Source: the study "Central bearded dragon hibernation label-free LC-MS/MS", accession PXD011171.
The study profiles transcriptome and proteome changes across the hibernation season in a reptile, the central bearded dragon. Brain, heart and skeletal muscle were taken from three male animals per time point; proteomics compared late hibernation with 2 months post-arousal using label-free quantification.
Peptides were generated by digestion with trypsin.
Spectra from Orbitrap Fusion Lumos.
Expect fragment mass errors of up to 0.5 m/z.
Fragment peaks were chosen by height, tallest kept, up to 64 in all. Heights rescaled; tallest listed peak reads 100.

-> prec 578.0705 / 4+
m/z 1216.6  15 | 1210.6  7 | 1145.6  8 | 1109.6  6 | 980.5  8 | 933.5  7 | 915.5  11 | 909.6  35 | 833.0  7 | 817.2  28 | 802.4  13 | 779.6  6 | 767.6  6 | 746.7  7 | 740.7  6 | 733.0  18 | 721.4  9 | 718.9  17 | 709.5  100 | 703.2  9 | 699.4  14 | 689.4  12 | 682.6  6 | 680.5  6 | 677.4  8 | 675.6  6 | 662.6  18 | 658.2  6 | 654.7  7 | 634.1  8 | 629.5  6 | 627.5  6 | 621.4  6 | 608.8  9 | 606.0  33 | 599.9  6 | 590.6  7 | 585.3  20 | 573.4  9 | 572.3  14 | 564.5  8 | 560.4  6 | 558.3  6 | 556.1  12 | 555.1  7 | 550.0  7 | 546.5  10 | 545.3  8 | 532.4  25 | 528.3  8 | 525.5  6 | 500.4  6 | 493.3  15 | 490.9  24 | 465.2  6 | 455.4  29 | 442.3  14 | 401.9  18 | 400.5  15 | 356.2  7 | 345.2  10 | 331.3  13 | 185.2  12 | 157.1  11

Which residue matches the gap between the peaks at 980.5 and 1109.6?
A difference of 129.1 is observed; it matches glutamate (E), residue mass 129.0.

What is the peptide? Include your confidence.
IAPEEHPVLLTEAPLNPKANR, probability 99%

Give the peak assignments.
157.1	a2+ or y1-H2O+
185.2	b2+
442.3	y12+++
455.4	y8++
490.9	y9++
546.5	y10-H2O++
585.3	y5+
606.0	y11++
662.6	y12++
677.4	b6+
699.4	y6+
709.5	y19+++
718.9	y13++
733.0	y20+++
817.2	y15++
909.6	y8+
980.5	y9+
1109.6	y10+
1210.6	y11+

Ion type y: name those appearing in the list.
y5, y6, y8, y9, y10, y11, y12, y13, y15, y19 and y20.

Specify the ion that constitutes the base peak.
m/z 709.5 is labelled y19+++, which refers to the last 19 residues (PEEHPVLLTEAPLNPKANR), charge 3+.

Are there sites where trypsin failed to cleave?
Count: 1. Location: after K18.